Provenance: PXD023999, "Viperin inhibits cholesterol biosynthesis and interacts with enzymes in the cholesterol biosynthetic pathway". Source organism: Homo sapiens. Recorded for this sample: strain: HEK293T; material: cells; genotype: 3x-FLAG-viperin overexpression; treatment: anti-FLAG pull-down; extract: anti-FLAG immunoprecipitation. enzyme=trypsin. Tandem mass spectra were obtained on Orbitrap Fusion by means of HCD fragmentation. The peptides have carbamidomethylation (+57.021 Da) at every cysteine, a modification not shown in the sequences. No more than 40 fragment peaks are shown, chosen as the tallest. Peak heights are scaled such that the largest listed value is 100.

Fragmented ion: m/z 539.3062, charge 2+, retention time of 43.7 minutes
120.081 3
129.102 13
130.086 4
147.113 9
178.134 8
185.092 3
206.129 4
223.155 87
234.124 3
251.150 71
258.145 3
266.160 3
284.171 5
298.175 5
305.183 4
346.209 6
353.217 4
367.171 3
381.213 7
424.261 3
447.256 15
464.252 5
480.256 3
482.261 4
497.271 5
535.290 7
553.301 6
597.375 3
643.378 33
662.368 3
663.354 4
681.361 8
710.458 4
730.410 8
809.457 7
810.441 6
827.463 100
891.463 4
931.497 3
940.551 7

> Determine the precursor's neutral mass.
That works out to 1076.598 Da: (m/z − 1.00728) × 2.

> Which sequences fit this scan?
HLPSPQLGTK
Confidence in the match: 0.99
Not ruled out: none in contention

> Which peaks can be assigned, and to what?
y1-H2O+ 129.102, y1-NH3+ 130.086, y1+ 147.113, int(PS) 185.092, a2+ 223.155, b2+ 251.150, int(LPS) 298.175, y3+ 305.183, int(PQLGT) 497.271, y6+ 643.378, y7+ 730.410, y8-H2O+ 809.457, y8-NH3+ 810.441, y8+ 827.463, b9+ 931.497, y9+ 940.551

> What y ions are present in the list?
y1, y3, y6, y7, y8 and y9.

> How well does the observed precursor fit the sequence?
theoretical_mz=539.3062; error=0.0 ppm.

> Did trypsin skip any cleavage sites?
None were missed.